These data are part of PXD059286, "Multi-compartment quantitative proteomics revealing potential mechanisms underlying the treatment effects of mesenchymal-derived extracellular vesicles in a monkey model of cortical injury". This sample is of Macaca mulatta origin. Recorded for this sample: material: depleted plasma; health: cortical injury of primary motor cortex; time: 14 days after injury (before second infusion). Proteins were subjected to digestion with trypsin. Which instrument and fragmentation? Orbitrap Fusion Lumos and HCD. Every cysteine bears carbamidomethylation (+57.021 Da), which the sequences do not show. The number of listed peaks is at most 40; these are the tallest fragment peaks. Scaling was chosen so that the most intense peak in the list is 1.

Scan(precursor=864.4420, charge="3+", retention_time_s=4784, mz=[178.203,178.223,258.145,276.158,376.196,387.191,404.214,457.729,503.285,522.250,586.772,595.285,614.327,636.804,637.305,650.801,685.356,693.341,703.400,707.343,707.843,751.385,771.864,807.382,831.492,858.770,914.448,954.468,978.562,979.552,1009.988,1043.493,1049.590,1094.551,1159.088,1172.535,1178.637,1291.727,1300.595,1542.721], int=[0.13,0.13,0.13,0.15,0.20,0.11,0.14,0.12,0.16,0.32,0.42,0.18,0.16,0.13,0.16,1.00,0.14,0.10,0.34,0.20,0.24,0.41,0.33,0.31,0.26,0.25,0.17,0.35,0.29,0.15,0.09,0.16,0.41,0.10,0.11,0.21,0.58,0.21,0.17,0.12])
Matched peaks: 258.145: y2-18 | 276.158: y2 | 376.196: b6^2+ | 387.191: y3-17 | 404.214: y3 | 457.729: b7^2+ | 503.285: y4 | 522.250: b8^2+ | 586.772: b9^2+ | 614.327: b5 | 650.801: b10^2+ | 703.400: y6 | 707.343: b11^2+ | 707.843: b11^2+ 13C | 751.385: b6 | 771.864: b12^2+ | 807.382: b13^2+ | 831.492: y7 | 858.770: precursor-17^3+ | 914.448: b7 | 978.562: y8 | 1043.493: b8 | 1094.551: b18^2+ | 1172.535: b9 | 1178.637: y10 | 1291.727: y11 | 1300.595: b10 | 1542.721: b12
Assignment: NLRTEHYEEQIEAFKSIVQEK 99%
Modifications: none
Chemical formula: C114H179N31O38
Theoretical neutral mass: 2590.3027 Da
Precursor mass error: +0.6 ppm
Bond coverage: 14 of 20
Organism: Macaca mulatta
Neutral mass: 2590.304 Da
Stretches of unproven order: N1-E5, S16-I17, E20-K21